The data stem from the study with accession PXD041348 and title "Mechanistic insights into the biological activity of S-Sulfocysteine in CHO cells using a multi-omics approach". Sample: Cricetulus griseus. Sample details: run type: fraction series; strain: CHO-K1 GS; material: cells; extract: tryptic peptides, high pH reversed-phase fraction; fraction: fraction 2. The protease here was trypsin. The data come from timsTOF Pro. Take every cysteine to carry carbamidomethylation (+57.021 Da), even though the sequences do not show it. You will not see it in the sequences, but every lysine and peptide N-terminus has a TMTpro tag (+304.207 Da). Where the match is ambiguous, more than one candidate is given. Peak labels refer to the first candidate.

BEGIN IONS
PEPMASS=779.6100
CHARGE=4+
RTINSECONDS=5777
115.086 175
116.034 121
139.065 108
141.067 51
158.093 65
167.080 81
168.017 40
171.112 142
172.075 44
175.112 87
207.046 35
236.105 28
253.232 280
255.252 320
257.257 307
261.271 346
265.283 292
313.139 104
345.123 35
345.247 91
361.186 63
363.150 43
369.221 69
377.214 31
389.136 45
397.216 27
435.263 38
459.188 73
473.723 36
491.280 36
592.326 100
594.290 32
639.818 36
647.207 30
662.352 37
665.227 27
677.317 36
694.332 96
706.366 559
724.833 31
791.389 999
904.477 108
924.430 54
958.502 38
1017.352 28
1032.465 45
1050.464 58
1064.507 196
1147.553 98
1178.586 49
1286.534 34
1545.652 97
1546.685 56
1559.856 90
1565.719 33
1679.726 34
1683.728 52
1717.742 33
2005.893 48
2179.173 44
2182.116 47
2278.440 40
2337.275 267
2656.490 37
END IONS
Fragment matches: 377.214 is y3 | 694.332 is y6 | 791.389 is y7 | 904.477 is y8 | 1064.507 is y9 | 491.280 is b2 | 592.326 is b3 | 706.366 is b4 | 1050.464 is b7 | 158.093 is y1-NH3 | 677.317 is y6-NH3 | 1032.465 is b7-H2O | 1546.685 is b12-NH3 | 345.123 is internal PCS
Putative IDs: {"EGTNPCSINNGDCSQLCLPTSETTR": 0.90}
Modifications: only the fixed ones
Calculated monoisotopic mass: 3114.3977 Da
Precursor error: +4.2 ppm
Matched intensity: 36%
Cleavages seen: 9 of 24
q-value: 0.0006
Observed mass: 3114.411 Da
Stretches of unproven order: E1-G2, P5-S7, I8-L16, T20-E22, T23-R25